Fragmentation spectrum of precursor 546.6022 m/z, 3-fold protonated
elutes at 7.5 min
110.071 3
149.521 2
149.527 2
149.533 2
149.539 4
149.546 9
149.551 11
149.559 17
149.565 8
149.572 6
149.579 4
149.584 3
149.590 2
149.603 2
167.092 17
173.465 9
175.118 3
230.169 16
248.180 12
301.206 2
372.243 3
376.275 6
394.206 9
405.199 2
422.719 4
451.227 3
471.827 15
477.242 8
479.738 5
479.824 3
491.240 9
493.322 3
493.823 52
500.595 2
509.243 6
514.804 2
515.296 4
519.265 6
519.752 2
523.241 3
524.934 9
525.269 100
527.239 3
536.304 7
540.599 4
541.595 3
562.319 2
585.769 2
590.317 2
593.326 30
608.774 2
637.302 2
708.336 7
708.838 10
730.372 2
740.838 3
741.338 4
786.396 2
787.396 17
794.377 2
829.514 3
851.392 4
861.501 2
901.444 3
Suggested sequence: (tmt)-AAMSM(ox)GGH(cam)GC(cam)K(tmt) [80%] or (tmt)-AAM(ox)SMGGH(cam)GC(cam)K(tmt) [10%]
Too few site-determining ions to place the modification firmly.
Protein's organism: Chaetomium thermophilum
Measured neutral mass: 1636.785 Da
Peak annotations (first sequence):
110.071,immonium H
230.169,whole tag
301.206,b1
372.243,b2
376.275,y1
394.206,y4^2+
422.719,y5^2+
451.227,y6^2+
523.241,b8^2+
525.269,prec-CH4SO^3+
536.304,y2
540.599,prec-H2O^3+
562.319,a4
590.317,b4
593.326,y3
730.372,b6-CH4SO
787.396,b7-CH4SO
794.377,b6
851.392,b7
901.444,y6

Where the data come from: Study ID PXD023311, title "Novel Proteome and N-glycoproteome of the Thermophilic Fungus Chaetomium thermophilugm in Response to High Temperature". Sample: Thermochaetoides thermophila. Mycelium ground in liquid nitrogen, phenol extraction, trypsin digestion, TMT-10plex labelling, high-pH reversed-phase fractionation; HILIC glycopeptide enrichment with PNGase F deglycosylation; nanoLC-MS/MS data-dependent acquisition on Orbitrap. The sample: strain: CGMCC 3.17990; material: mycelium; medium: CCM medium; time: 3 days growth; temperature: 30, 50 and 55 °C mixed in one TMT set; fraction: 16. Proteolytic enzyme: trypsin. Instrument and fragmentation method: Q Exactive Plus, HCD.